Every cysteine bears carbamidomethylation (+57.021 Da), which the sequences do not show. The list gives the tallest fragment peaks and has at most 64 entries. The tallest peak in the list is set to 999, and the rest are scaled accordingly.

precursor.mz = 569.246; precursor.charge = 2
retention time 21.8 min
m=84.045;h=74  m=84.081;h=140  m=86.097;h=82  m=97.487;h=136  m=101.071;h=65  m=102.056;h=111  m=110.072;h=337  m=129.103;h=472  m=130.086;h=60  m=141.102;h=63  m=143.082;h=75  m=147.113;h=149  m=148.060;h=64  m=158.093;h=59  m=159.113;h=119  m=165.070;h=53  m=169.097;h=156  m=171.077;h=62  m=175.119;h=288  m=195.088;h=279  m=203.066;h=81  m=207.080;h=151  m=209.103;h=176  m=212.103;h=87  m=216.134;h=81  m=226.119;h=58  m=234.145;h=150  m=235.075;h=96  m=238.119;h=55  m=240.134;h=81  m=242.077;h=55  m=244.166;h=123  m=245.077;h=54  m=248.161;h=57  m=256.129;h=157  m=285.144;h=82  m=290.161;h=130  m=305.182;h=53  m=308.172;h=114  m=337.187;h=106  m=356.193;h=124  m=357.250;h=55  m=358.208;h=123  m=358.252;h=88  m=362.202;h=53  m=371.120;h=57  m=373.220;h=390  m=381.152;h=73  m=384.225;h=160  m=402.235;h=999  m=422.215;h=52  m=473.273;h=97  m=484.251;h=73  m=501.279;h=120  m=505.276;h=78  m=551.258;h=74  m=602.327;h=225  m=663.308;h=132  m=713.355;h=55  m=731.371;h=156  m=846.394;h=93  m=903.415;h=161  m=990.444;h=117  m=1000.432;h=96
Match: M(ox)SGDETQPTR
Probability correct: 99%
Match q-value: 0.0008; Neutral mass: 1136.477 Da; Stretches of unproven order: P8-T9
Interpreted peaks:
- 175.119: y1
- 373.220: y3
- 501.279: y4
- 602.327: y5
- 731.371: y6
- 846.394: y7
- 903.415: y8
- 990.444: y9
- 235.075: b2
- 158.093: y1-NH3
- 356.193: y3-NH3
- 484.251: y4-NH3
- 713.355: y6-H2O
- 171.077: b2-CH4SO
- 207.080: a2
- 84.045: immonium E-H2O
- 101.071: immonium Q
- 102.056: immonium E

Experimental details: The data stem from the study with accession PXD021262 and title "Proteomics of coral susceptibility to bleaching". Sample conditions: organism: Montipora capitata; material: coral tissue and skeletal matrix. Peptides were produced with trypsin as the protease. The instrument was Q Exactive, and the fragmentation method was HCD.